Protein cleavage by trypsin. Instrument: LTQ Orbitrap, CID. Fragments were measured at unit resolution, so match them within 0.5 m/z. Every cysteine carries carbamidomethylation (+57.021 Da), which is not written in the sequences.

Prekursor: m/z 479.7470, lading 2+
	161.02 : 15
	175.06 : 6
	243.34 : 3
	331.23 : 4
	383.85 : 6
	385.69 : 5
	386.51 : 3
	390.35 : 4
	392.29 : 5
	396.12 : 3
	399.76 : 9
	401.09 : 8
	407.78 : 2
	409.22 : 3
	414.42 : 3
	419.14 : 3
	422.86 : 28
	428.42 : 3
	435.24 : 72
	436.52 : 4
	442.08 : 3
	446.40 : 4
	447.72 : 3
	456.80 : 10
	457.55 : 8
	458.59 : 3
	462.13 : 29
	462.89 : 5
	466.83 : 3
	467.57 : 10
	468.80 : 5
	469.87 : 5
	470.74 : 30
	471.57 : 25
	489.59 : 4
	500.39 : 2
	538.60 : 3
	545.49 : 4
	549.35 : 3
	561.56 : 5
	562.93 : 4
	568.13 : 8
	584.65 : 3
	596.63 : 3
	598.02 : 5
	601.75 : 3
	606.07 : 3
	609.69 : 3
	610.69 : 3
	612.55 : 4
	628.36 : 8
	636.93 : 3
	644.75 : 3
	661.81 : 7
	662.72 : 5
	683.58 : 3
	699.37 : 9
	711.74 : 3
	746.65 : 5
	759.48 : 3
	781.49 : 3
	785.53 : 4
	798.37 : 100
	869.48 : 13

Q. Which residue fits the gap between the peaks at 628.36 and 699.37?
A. gap=71.01; residue=alanine (A); residue mass=71.04

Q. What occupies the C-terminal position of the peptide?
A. Alanine (A).

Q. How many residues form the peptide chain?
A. Residue count: 10.

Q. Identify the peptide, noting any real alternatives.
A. VAAEEQAVAA (confident, 99%)

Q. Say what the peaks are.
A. {"161.02": "y2", "331.23": "y4", "470.74": "precursor-H2O²⁺", "500.39": "b5", "628.36": "b6", "699.37": "b7", "781.49": "b8-NH3", "798.37": "b8", "869.48": "b9"}

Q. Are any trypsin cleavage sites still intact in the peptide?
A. No missed sites.